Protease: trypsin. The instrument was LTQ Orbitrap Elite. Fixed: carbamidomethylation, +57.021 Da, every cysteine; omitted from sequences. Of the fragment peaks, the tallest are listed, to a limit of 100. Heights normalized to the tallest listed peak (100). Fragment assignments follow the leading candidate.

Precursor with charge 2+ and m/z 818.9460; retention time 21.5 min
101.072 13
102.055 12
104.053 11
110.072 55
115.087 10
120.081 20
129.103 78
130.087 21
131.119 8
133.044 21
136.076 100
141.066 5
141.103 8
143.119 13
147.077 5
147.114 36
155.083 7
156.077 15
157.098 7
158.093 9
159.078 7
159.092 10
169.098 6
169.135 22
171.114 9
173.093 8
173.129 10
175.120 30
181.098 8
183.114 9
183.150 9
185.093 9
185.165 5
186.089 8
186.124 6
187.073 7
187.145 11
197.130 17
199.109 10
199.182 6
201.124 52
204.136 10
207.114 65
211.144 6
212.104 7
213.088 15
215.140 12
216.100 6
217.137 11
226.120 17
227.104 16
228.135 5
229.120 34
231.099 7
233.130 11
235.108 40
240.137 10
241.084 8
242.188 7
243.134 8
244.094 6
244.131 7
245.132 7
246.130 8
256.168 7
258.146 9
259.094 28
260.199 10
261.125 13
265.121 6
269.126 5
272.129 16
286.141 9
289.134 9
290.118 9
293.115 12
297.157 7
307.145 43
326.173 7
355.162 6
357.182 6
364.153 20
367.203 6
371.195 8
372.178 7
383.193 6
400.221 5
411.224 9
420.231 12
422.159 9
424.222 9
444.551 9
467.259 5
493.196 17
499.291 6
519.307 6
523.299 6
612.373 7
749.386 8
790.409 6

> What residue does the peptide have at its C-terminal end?
Lysine, i.e. K.

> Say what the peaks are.
147.114 = y1 | 307.145 = y2 | 420.231 = y3 | 235.108 = b2 | 364.153 = b3 | 493.196 = b4 | 129.103 = y1-H2O | 130.087 = y1-NH3 | 289.134 = y2-H2O | 290.118 = y2-NH3 | 207.114 = a2 | 256.168 = int(GVV) | 371.195 = int(DGVV) | 372.178 = int(EEI) | 400.221 = int(KDGV) | 422.159 = int(YEE) | 102.055 = imm E | 133.044 = imm C(cam) | 136.076 = imm Y

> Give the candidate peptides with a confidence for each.
AYEEILKDGVVLCK
Match probability: 0.99

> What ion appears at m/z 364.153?
For m/z 364.153, the assignment is b3: the first 3 residues (AYE), charge 1+.

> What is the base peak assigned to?
m/z 136.076 is assigned as imm Y, that is, the immonium ion of tyrosine.

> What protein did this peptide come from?
Myophilin (CSKR_111833, A0A8T1M634, Clonorchis sinensis), residues 47 to 60.

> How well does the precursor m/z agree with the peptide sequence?
Compared with the calculated m/z (818.9344), the error amounts to +14.2 ppm.